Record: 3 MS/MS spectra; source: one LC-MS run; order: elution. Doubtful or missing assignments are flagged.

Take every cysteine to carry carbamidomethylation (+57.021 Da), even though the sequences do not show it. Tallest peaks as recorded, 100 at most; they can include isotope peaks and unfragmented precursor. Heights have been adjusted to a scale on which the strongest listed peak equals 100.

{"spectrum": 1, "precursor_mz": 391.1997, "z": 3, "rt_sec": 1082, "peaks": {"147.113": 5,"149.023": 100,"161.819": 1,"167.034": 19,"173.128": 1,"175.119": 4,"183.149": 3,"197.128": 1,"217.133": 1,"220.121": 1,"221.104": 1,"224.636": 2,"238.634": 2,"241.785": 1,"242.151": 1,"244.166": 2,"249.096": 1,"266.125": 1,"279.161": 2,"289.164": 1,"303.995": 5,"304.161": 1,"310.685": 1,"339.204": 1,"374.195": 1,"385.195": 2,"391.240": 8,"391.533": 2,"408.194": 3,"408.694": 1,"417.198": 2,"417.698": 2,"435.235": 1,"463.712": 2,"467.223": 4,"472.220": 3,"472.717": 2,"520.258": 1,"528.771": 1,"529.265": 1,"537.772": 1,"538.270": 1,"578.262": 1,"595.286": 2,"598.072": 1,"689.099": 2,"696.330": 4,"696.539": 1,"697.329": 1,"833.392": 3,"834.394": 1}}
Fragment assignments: 175.12 y1 +R, 304.16 y2 +E, 467.22 y3 +Y, 595.29 y4 +Q, 696.33 y5 +T, 833.39 y6 +H, 417.20 y6^2, 537.77 y8^2 +LQ, 339.20 b3 +PLQ, 238.63 b4^2 +H, 578.26 y4-NH3, 408.19 y6-H2O^2, 472.22 y7-H2O^2, 528.77 y8-H2O^2, 183.15 a2, 385.20 p-H2O^3, 408.69 y6-H2O^2 iso1, 417.70 y6^2 iso1, 472.72 y7-H2O^2 iso1, 538.27 y8^2 iso1, 697.33 y5 iso1, 834.39 y6 iso1
Top hit: PLQHTQYER, probability 99%
Mods: none; Calculated mass: 1170.5782 Da; Neutral mass: 1170.577 Da; Order not shown by the fragments: L2-Q3

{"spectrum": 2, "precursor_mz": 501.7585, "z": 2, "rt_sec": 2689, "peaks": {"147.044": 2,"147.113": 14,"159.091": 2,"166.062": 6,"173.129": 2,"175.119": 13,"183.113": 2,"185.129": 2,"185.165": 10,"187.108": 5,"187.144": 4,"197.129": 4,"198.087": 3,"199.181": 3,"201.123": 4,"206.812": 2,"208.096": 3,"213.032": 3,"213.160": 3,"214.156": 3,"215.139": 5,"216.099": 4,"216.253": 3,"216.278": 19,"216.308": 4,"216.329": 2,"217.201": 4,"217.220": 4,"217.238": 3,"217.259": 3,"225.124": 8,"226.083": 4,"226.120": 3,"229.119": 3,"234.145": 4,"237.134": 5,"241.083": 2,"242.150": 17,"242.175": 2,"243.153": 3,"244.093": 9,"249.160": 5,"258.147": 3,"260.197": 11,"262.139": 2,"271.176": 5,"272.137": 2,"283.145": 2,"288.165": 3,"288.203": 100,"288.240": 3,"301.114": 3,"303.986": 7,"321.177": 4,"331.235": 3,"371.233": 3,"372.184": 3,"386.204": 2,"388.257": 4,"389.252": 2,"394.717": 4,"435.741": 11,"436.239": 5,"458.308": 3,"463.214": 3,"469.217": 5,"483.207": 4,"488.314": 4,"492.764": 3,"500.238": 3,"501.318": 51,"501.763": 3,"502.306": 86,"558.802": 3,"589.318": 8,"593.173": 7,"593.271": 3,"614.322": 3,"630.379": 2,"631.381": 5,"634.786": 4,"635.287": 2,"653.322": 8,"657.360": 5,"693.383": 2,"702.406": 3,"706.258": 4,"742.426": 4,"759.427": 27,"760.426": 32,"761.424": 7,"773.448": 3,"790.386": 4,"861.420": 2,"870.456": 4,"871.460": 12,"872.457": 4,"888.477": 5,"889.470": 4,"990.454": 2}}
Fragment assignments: 147.11 y1 +K, 260.20 y2 +L, 331.24 y3 +A, 589.32 y5 +EE, 702.41 y6 +I, 759.43 y7 +G, 888.48 y8 +Q(deam), 244.09 b2 +NQ(deam), 301.11 b3 +G, 870.46 y8-H2O, 226.08 b2-H2O, 216.10 a2, 501.76 p^2
Top hit: NQ(deam)GIEEALK, probability 65%; else N(deam)QGIEEALK, probability 30%
Neutral mass: 1001.502 Da

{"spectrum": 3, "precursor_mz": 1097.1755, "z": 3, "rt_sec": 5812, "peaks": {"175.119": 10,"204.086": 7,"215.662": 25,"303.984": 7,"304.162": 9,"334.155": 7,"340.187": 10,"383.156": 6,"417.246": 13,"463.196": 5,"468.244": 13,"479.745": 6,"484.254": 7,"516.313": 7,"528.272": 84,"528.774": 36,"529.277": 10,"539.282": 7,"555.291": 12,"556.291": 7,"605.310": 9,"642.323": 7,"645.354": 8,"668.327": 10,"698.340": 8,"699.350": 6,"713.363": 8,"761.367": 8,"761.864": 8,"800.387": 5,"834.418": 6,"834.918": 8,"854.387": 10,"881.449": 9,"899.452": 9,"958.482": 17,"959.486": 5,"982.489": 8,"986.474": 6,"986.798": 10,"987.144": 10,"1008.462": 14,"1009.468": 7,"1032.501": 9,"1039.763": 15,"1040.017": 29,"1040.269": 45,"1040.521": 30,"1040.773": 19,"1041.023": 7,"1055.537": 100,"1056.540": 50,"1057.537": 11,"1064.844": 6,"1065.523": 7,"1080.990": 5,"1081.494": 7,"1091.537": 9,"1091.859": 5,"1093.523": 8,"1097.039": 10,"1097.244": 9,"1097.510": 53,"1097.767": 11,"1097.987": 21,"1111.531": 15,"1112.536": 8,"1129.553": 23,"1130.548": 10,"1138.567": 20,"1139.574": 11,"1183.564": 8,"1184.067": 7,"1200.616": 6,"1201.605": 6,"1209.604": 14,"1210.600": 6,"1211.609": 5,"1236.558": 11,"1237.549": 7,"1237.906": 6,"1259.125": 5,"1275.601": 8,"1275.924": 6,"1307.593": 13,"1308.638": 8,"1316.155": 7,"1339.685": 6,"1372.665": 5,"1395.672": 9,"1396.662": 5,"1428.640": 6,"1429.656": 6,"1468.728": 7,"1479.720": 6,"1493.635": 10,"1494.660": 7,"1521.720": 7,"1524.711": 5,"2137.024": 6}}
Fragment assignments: 175.12 y1 +R, 304.16 y2 +E, 417.25 y3 +L, 516.31 y4 +V, 645.35 y5 +E, 958.48 y8 +PSE, 479.75 y8^2, 1055.54 y9 +P, 528.27 y9^2, 1236.56 y10 +T(ph), 1307.59 y11 +A, 1493.64 y13 +GE, 1080.99 y19^2, 555.29 b5, 642.32 b6 +S, 713.36 b7 +A, 800.39 b8 +S, 899.45 b9 +V, 1129.55 b11 +TE, 1339.69 b13 +PL, 1468.73 b14 +E, 1138.57 y10-H3PO4, 1209.60 y11-H3PO4, 605.31 y11-H3PO4^2, 1395.67 y13-H3PO4, 698.34 y13-H3PO4^2, 1524.71 y14-H3PO4, 1275.60 y24-H3PO4^2, 881.45 b9-H2O, 982.49 b10-H2O, 1111.53 b11-H2O, 2137.02 b21-H3PO4, 340.19 int(EPL), 468.24 int(PLEQ), 484.25 int(PSWI), 539.28 int(PLEQA), 668.33 int(PLEQAE), 528.77 y9^2 iso1, 529.28 y9^2 iso2, 556.29 b5 iso1, 959.49 y8 iso1, 1056.54 y9 iso1, 1057.54 y9 iso2, 1081.49 y19^2 iso1, 1112.54 b11-H2O iso1, 1130.55 b11 iso1, 1139.57 y10-H3PO4 iso1, 1210.60 y11-H3PO4 iso1, 1211.61 y11-H3PO4 iso2
Top hit: APSWISASVTEPLEQAEGEAT(ph)PPSEEVLER, probability 99%
Mods: phosphorylation on T21; Calculated mass: 3288.5075 Da; Neutral mass: 3288.505 Da; Order not shown by the fragments: A1-I5, T10-E11, P12-L13, Q15-E17, G18-E19, P23-E25

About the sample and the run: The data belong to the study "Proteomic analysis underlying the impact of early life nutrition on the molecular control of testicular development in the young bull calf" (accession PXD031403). The sample originates from Bos taurus. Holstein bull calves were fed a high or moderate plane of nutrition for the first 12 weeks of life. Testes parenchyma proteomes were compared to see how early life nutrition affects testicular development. Sample conditions: material: testes parenchyma. Protease for the digest: trypsin. Fragment spectra were generated by HCD and measured on Q Exactive.